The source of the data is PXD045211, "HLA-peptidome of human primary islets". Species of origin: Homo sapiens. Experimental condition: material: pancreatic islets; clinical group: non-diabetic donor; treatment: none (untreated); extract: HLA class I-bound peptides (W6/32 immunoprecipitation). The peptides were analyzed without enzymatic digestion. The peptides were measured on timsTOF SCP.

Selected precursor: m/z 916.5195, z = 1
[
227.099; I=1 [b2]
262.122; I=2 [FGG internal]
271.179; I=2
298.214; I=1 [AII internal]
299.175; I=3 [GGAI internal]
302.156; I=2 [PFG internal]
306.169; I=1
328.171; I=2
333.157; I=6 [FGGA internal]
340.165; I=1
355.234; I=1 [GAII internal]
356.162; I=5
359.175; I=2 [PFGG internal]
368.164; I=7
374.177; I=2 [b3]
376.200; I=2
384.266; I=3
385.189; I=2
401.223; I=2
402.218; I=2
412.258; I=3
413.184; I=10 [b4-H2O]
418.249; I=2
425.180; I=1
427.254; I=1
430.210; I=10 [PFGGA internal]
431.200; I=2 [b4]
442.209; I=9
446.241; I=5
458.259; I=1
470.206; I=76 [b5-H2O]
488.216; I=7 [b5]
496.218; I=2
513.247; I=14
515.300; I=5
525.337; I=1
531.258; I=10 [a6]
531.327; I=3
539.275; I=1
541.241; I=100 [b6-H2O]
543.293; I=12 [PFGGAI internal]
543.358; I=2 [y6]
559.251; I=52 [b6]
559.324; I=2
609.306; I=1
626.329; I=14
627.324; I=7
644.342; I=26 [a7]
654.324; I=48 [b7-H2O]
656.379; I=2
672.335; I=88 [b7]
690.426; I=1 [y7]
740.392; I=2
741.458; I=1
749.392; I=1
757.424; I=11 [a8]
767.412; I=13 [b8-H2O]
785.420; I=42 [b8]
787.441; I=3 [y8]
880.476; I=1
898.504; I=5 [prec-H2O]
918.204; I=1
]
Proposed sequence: EPFGGAIII (firm, 99%)
Calculated monoisotopic mass: 915.5066 Da
Precursor mass error: +6.2 ppm
Matched intensity: 83%
Cleavages seen: 8 of 8
From protein: DNA damage-binding protein 1 (DDB1, Q16531)
Organism: Homo sapiens
Observed mass: 915.512 Da
Order not shown by the fragments: none